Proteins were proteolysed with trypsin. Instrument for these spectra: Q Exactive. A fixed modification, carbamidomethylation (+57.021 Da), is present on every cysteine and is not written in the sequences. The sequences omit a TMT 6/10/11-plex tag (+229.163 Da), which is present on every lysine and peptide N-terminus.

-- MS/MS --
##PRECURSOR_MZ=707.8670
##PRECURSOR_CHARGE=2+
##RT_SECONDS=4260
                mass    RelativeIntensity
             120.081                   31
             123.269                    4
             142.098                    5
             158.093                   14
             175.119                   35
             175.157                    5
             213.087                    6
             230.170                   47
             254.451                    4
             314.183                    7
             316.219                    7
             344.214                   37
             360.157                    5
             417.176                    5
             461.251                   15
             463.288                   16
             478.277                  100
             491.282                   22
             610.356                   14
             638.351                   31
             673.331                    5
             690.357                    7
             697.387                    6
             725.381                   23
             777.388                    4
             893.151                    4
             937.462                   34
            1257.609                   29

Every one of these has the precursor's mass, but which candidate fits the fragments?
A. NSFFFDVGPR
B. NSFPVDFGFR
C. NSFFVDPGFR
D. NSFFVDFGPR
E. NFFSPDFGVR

Choice E (NFFSPDFGVR).

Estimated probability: 99%
Matched peaks:
y4	478.277
intact tag	230.170
b1	344.214
y1	175.119
b6	937.462
immonium F	120.081
b3	638.351
b4	725.381
b2	491.282
a2	463.288
y4-17	461.251
y1-17	158.093
a3	610.356
a1	316.219
y6	690.357
y3-17	314.183
a4	697.387
internal-PD	213.087
y6-17	673.331
internal-PDF	360.157
internal-PDFG	417.176
y7	777.388